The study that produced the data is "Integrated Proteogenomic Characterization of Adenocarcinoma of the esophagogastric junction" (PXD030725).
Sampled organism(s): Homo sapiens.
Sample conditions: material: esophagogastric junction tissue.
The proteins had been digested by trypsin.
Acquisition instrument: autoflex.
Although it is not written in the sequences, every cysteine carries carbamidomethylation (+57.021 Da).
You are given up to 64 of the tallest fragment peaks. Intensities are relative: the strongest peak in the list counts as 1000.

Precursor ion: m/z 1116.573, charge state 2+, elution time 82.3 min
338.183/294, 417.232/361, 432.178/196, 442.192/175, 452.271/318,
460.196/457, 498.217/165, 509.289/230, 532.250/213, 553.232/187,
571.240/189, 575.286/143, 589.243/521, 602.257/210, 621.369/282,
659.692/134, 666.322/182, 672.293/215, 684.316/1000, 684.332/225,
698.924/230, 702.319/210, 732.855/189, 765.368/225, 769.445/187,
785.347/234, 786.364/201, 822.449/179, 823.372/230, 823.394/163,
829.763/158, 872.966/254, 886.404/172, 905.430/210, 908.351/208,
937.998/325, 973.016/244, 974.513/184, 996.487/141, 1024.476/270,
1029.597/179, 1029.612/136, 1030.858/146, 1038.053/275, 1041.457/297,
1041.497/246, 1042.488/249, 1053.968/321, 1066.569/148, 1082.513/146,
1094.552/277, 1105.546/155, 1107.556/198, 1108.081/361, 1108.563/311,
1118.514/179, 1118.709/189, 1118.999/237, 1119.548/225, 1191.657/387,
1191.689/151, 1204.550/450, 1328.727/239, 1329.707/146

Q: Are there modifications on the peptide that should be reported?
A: None to report.

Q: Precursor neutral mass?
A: 2231.131 Da, found by subtracting 1.00728 from the m/z and multiplying the difference by 2.

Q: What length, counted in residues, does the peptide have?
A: Number of residues: 19.

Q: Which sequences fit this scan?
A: TGEAETITTHYLFFLGLYR
Match probability: 99%
Next best: -

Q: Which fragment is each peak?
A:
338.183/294 y2, 417.232/361 TITT internal, 432.178/196 unknown, 442.192/175 unknown, 452.271/318 unknown,
460.196/457 unknown, 498.217/165 unknown, 509.289/230 unknown, 532.250/213 unknown, 553.232/187 unknown,
571.240/189 b6-H2O, 575.286/143 unknown, 589.243/521 b6, 602.257/210 unknown, 621.369/282 y5,
659.692/134 unknown, 666.322/182 unknown, 672.293/215 unknown, 684.316/1000 b7-H2O, 684.332/225 unknown,
698.924/230 unknown, 702.319/210 b7, 732.855/189 b13++, 765.368/225 unknown, 769.445/187 unknown,
785.347/234 unknown, 786.364/201 unknown, 822.449/179 y13++, 823.372/230 unknown, 823.394/163 unknown,
829.763/158 unknown, 872.966/254 y14++, 886.404/172 b9-H2O, 905.430/210 unknown, 908.351/208 unknown,
937.998/325 unknown, 973.016/244 y16++, 974.513/184 unknown, 996.487/141 unknown, 1024.476/270 unknown,
1029.597/179 unknown, 1029.612/136 unknown, 1030.858/146 unknown, 1038.053/275 unknown, 1041.457/297 unknown,
1041.497/246 b10, 1042.488/249 unknown, 1053.968/321 unknown, 1066.569/148 unknown, 1082.513/146 unknown,
1094.552/277 unknown, 1105.546/155 unknown, 1107.556/198 prec-H2O++, 1108.081/361 unknown, 1108.563/311 unknown,
1118.514/179 unknown, 1118.709/189 unknown, 1118.999/237 unknown, 1119.548/225 unknown, 1191.657/387 y9,
1191.689/151 unknown, 1204.550/450 b11, 1328.727/239 y10, 1329.707/146 unknown

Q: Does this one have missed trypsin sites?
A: No missed sites.